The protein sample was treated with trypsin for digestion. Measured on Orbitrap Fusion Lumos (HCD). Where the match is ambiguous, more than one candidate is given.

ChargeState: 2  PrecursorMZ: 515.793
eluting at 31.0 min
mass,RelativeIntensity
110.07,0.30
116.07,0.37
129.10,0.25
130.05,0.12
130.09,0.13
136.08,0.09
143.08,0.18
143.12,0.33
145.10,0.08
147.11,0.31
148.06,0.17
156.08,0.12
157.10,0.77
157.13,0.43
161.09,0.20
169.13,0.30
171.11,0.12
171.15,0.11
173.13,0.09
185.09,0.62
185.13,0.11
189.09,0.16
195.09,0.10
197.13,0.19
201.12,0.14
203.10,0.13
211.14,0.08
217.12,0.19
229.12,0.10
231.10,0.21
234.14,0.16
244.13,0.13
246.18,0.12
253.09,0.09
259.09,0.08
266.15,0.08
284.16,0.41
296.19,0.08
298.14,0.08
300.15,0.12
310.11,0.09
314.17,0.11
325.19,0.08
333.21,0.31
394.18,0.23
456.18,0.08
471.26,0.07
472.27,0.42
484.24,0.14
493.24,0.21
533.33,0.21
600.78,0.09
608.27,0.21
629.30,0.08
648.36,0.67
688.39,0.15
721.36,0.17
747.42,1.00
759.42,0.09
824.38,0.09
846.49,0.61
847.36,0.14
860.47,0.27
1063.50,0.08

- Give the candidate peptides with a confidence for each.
  SPVVDSISVK [0.99]

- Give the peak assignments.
  y1-H2O: 129.10
y1-NH3: 130.09
y1: 147.11
a2: 157.10
internal PV-CO: 169.13
internal SI-CO: 173.13
b2: 185.09
internal PV: 197.13
internal SI: 201.12
y2: 246.18
b3-H2O: 266.15
b3: 284.16
internal PVV: 296.19
internal VVD: 314.17
y3: 333.21
y9++: 472.27
y5: 533.33
y6: 648.36
y7: 747.42
y8: 846.49

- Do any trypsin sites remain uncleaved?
  Missed sites: 0.